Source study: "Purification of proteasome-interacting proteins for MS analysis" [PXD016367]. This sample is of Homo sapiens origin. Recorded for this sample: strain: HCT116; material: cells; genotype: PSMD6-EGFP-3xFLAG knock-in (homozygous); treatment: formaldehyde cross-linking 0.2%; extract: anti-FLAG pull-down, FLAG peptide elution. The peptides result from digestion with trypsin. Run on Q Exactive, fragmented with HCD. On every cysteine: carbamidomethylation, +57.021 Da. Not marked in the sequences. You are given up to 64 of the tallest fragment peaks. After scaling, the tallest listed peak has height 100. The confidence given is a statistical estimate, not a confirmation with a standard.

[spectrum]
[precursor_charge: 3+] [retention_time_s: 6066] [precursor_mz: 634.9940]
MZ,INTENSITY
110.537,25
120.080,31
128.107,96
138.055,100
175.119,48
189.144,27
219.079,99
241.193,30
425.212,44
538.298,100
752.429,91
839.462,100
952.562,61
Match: AM(ox)TTGAIAAM(ox)LSTILYSR
Certainty: 90%
Alternatives: none
Bond coverage: 6 of 17
Precursor neutral mass: 1901.960 Da
Order not shown by the fragments: A1-M2, T3-L11, T13-I14, Y16-S17
Fragment assignments: 839.462 = y7, 538.298 = y4, 219.079 = b2, 752.429 = y6, 175.119 = y1, 425.212 = y3